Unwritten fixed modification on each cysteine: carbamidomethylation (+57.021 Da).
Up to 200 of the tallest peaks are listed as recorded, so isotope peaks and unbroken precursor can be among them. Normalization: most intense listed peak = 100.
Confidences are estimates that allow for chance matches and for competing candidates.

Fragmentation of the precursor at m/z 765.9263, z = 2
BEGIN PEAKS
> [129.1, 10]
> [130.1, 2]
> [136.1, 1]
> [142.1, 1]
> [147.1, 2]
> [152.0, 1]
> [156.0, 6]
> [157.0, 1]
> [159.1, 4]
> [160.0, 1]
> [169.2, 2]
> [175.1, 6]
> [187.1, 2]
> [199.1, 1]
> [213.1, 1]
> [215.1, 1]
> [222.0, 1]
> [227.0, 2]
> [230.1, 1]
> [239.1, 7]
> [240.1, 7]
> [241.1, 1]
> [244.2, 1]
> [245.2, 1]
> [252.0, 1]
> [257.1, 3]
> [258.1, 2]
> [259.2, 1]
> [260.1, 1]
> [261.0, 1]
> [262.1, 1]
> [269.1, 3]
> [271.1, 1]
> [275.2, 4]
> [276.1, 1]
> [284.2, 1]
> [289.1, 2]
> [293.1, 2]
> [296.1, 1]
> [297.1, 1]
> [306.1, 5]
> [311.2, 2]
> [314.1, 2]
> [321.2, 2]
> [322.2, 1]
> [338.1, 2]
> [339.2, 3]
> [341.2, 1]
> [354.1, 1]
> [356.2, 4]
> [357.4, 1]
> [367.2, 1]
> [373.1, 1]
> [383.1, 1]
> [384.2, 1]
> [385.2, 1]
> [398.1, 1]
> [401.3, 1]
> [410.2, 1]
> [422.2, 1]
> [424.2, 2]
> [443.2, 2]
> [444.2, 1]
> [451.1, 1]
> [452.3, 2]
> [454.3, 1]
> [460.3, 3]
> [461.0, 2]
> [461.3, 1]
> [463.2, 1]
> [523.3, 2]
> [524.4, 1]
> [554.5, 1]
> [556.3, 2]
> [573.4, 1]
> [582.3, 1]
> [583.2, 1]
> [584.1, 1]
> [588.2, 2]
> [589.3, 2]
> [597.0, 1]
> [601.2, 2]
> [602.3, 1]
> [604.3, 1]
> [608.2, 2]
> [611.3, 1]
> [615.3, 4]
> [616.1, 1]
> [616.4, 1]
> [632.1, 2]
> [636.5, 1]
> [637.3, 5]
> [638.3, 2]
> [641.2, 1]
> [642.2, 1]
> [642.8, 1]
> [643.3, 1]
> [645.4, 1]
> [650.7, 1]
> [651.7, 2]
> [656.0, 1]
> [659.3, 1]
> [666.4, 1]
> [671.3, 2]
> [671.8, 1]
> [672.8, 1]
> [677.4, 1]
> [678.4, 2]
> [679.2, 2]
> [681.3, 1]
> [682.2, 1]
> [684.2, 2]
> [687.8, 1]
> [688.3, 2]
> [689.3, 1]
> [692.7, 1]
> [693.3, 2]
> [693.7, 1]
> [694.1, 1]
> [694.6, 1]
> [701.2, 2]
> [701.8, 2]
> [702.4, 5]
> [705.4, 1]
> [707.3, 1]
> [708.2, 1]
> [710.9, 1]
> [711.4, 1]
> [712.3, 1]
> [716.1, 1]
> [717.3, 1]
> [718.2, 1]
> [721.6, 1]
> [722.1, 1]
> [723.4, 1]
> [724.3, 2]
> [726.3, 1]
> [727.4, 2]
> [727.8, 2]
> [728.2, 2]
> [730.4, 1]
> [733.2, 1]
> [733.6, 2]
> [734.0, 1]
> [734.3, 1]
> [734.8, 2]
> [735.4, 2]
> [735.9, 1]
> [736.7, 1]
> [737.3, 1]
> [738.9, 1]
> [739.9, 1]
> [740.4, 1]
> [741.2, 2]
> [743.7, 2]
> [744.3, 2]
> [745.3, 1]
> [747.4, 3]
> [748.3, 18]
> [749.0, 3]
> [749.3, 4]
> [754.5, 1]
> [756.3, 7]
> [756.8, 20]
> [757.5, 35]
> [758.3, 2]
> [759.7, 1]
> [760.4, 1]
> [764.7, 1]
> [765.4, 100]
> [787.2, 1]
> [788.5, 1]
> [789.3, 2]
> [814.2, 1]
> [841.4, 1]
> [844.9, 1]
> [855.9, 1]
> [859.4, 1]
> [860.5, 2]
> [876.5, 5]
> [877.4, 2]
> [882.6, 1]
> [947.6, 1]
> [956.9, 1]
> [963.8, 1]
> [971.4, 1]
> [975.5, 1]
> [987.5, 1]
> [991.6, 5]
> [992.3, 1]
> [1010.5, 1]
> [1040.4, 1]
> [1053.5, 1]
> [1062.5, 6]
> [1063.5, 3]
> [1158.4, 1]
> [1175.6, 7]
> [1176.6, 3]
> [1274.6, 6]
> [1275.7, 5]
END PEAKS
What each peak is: 147.1 y1+, 275.2 y2+, 460.3 y4+, 589.3 y5+, 702.4 y6+, 876.5 y8+, 991.6 y9+, 1062.5 y10+, 1175.6 y11+, 1274.6 y12+, 257.1 b2+, 356.2 b3+, 129.1 y1-H2O+, 239.1 b2-H2O+, 240.1 b2-NH3+, 339.2 b3-NH3+, 452.3 b4-NH3+, 523.3 b5-NH3+, 637.3 b6-H2O+, 756.8 p-H2O++, 357.4 b3+ M+1, 877.4 y8+ M+1, 1063.5 y10+ M+1, 1176.6 y11+ M+1, 1275.7 y12+ M+1
Possible sequences:
1. QKVLADSSLEGQKK	secure, 99%
Mods: none | Chemical formula: C65H115N19O23 | Mass error: -2.1 ppm | Bond coverage: 10 of 13 | Species: Homo sapiens | Measured neutral mass: 1529.838 Da | Stretches of unproven order: Q1-K2, G11-Q12

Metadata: The sample comes from Homo sapiens. Conditions of this sample: material: cervical cytology cells (ThinPrep liquid-based sample); method: Orbitrap Fusion Lumos, DDA. Protease used: trypsin. Low-resolution MS/MS; allow 0.5 m/z on fragment masses.